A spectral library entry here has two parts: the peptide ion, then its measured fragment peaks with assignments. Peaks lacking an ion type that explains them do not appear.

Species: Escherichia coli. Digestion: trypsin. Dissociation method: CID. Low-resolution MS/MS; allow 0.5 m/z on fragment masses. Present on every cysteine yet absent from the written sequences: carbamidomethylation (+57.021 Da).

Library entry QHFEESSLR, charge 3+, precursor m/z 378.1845
175.0 = 5 [y1+],
296.2 = 9 [y5++],
336.2 = 13 [b5++],
360.8 = 13 [y6++],
372.3 = 46 [p-H2O+++],
414.2 = 100 [b7-H2O++],
462.2 = 11 [y4+],
463.1 = 3 [y4+ isotope]
Certainty: secure, 99%

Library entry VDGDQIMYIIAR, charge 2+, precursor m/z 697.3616
359.1 = 28 [y3+],
472.2 = 43 [y4+],
628.2 = 27 [b6+],
635.3 = 49 [y5+],
688.1 = 57 [p-H2O++],
759.3 = 16 [b7+],
766.3 = 100 [y6+],
767.3 = 32 [y6+ isotope],
879.4 = 53 [y7+],
880.4 = 17 [y7+ isotope],
922.2 = 13 [b8+],
1007.4 = 26 [y8+],
1035.3 = 23 [b9+],
1148.5 = 15 [b10+]
Certainty: secure, 99%

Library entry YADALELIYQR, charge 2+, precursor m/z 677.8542
466.2 = 79 [y3+],
534.2 = 20 [b5+],
579.2 = 36 [y4+],
663.1 = 27 [b6+],
668.6 = 33 [p-H2O++],
692.3 = 28 [y5+],
776.2 = 26 [b7+],
821.3 = 56 [y6+],
822.3 = 15 [y6+ isotope],
889.4 = 100 [b8+],
890.4 = 32 [b8+ isotope],
934.4 = 18 [y7+],
1052.4 = 15 [b9+],
1120.4 = 12 [y9+]
Certainty: secure, 99%

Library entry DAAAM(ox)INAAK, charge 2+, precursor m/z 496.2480
159.0 = 9 [a2+],
187.0 = 16 [b2+],
258.0 = 23 [b3+],
329.1 = 11 [b4+],
367.7 = 11 [y7++],
403.3 = 100 [y4+ or y8++],
476.0 = 14 [b5+],
486.9 = 67 [p-H2O++],
516.2 = 24 [y5+],
589.1 = 13 [b6+],
663.2 = 43 [y6+],
664.2 = 12 [y6+ isotope],
734.3 = 71 [y7+],
735.3 = 18 [y7+ isotope],
774.2 = 6 [b8+],
805.3 = 39 [y8+],
806.3 = 10 [y8+ isotope],
845.3 = 14 [b9+]
Certainty: secure, 99%